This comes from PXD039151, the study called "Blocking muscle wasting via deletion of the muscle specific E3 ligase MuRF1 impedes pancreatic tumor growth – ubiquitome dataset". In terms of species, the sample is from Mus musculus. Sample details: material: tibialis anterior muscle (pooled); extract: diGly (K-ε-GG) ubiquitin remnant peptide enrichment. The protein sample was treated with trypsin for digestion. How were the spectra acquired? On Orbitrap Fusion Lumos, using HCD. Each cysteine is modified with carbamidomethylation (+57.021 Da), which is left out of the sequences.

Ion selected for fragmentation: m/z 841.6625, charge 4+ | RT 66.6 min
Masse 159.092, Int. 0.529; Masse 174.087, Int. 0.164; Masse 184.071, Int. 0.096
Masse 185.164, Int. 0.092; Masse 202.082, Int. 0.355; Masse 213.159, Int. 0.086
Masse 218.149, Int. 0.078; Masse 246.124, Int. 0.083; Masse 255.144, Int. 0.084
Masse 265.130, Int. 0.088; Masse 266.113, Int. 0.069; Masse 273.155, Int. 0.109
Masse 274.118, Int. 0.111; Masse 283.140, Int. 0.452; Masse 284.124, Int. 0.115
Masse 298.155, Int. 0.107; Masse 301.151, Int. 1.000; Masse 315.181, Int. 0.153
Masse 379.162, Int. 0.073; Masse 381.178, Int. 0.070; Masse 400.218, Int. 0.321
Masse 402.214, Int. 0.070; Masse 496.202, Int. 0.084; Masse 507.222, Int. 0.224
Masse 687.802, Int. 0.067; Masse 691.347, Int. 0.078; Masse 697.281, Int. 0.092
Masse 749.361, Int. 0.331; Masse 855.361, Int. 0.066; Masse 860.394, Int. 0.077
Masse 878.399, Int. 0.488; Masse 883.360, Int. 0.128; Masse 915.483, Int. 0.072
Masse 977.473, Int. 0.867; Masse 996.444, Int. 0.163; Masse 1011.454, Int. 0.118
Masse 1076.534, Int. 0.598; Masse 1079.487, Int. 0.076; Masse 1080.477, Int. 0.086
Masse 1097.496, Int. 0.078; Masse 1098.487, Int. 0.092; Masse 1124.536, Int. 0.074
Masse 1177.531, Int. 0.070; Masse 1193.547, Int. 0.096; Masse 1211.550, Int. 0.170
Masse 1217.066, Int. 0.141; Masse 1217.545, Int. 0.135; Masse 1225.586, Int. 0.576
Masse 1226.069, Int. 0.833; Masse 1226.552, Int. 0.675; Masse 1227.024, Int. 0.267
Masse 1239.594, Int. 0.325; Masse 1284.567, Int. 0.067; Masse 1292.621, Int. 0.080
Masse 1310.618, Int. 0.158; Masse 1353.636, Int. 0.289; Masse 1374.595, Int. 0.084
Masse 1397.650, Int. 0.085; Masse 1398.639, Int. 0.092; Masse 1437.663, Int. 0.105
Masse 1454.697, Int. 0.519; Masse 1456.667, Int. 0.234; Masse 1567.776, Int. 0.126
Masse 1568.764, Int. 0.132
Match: NSVVISWKPPADDGGSWITNYVVEK[+114.0429]CEAK (confidence 0.99)
Modifications: a diglycine remnant of ubiquitin on K25
Molecular formula: C149H227N39O48S
Bond coverage: 14 of 28
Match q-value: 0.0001
Source protein: Titin (Ttn, A2ASS6)
Location: 32527-32555
Organism: Mus musculus
Precursor neutral mass: 3362.621 Da
Peaks accounted for: 218.15 y2 | 507.22 y4 | 749.36 y5 | 878.40 y6 | 977.47 y7 | 1076.53 y8 | 1239.59 y9 | 1353.64 y10 | 1454.70 y11 | 1567.78 y12 | 1225.59 y21++ | 202.08 b2 | 301.15 b3 | 400.22 b4 | 860.39 y6-H2O | 1437.66 y11-NH3 | 1217.07 y21-NH3++ | 184.07 b2-H2O | 283.14 b3-H2O | 284.12 b3-NH3 | 174.09 a2 | 273.16 a3 | 185.16 int VI-CO | 213.16 int VI | 246.12 int SW-CO | 274.12 int SW | 315.18 int WK | 379.16 int TNY | 381.18 int PPAD | 402.21 int SWK | 496.20 int PPADD | 159.09 Imm-W